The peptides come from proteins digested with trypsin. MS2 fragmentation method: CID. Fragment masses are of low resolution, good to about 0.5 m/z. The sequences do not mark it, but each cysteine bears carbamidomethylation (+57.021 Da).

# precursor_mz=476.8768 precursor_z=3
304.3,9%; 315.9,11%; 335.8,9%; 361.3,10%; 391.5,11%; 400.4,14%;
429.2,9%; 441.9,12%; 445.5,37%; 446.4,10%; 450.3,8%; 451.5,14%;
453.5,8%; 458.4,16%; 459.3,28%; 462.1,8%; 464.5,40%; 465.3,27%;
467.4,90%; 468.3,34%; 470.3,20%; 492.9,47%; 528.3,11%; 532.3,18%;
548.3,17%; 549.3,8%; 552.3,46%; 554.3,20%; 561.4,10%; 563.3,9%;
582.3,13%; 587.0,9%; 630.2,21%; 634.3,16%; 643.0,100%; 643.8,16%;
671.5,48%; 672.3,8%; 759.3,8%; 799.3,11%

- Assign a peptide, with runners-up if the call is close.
  * SGYHPQEYYER (prob. 0.99)

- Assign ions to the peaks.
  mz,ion
304.3,y2 +ER
467.4,y3 +Y
630.2,y4 +Y
315.9,y4++
759.3,y5 +E
492.9,y7++ +PQ
561.4,y8++ +H
643.0,y9++ +Y
429.2,y9+++
671.5,y10++ +G
335.8,b6++
799.3,b7 +E
400.4,b7++
563.3,b9++ +YY
468.3,y3 iso1

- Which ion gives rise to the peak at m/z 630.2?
  m/z 630.2 = y4; the last 4 residues (YYER), charge 1+.

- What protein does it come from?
  Alpha-1,4 glucan phosphorylase (A0A8W8I597), residues 727 to 737; the same sequence is also encoded elsewhere (other genes: 7).

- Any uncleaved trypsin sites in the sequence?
  None were missed.

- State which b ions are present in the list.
  b6, b7 and b9.